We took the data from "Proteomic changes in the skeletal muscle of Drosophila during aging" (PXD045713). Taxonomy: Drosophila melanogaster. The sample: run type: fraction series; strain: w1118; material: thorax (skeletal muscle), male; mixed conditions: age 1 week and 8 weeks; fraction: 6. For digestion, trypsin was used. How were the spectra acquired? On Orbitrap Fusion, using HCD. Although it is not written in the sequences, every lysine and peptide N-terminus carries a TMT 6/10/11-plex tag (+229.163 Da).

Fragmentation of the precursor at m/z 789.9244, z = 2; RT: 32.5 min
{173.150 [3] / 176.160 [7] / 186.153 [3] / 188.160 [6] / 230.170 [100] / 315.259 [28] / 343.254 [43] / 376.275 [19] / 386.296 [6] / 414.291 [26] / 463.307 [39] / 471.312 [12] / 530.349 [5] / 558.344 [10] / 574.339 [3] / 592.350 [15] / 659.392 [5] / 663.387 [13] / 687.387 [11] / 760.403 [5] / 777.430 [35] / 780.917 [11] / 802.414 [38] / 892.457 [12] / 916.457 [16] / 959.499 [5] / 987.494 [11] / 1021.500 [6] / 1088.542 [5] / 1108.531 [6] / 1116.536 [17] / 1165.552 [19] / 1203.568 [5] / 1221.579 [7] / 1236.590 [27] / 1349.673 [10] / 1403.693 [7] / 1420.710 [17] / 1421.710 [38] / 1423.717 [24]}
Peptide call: LAGSEDNAESK (confidence 0.99)
Formula: C60[13C]8H113N15[15N]2O25
Matched intensity: 82%
Backbone bonds with an ion: 10 of 10
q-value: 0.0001
Protein's organism: Drosophila melanogaster
Fragment assignments:
{173.150 [3] unknown / 176.160 [7] unknown / 186.153 [3] unknown / 188.160 [6] unknown / 230.170 [100] tag ion / 315.259 [28] a1 / 343.254 [43] b1 / 376.275 [19] y1 / 386.296 [6] a2 / 414.291 [26] b2 / 463.307 [39] y2 / 471.312 [12] b3 / 530.349 [5] a4 / 558.344 [10] b4 / 574.339 [3] y3-H2O / 592.350 [15] y3 / 659.392 [5] a5 / 663.387 [13] y4 / 687.387 [11] b5 / 760.403 [5] y5-NH3 / 777.430 [35] y5 / 780.917 [11] prec-H2O²⁺ / 802.414 [38] b6 / 892.457 [12] y6 / 916.457 [16] b7 / 959.499 [5] a8 / 987.494 [11] b8 / 1021.500 [6] y7 / 1088.542 [5] a9 / 1108.531 [6] y8 / 1116.536 [17] b9 / 1165.552 [19] y9 / 1203.568 [5] b10 / 1221.579 [7] unknown / 1236.590 [27] y10 / 1349.673 [10] unknown / 1403.693 [7] unknown / 1420.710 [17] unknown / 1421.710 [38] unknown / 1423.717 [24] unknown}